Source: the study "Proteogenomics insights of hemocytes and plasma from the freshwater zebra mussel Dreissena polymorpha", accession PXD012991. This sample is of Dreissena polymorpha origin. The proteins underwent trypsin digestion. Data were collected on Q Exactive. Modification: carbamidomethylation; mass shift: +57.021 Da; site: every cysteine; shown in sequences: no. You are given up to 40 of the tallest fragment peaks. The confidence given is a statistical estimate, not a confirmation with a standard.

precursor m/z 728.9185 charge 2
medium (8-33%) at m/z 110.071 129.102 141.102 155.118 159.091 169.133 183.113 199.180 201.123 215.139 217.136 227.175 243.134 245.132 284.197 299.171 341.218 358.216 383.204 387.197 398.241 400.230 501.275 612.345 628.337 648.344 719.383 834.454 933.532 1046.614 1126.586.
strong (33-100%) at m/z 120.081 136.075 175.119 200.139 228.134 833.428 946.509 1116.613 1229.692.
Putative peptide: NIIGLLNAFTPQR (99%)
Mods: none; Molecular formula: C66H109N19O18; Theoretical neutral mass: 1455.8198 Da; Error: +1.8 ppm; Bonds covered: 10 of 12; Order not shown by the fragments: N1-I2, P11-Q12
Marked peaks: 175.119 [y1]; 400.230 [y3]; 501.275 [y4]; 648.344 [y5]; 719.383 [y6]; 833.428 [y7]; 946.509 [y8]; 1116.613 [y10]; 1229.692 [y11]; 228.134 [b2]; 341.218 [b3]; 398.241 [b4]; 383.204 [y3-17]; 200.139 [a2]; 199.180 [int(II-28)]; 227.175 [int(II)]; 284.197 [int(IIG)]; 299.171 [int(LNA)]; 120.081 [immonium F]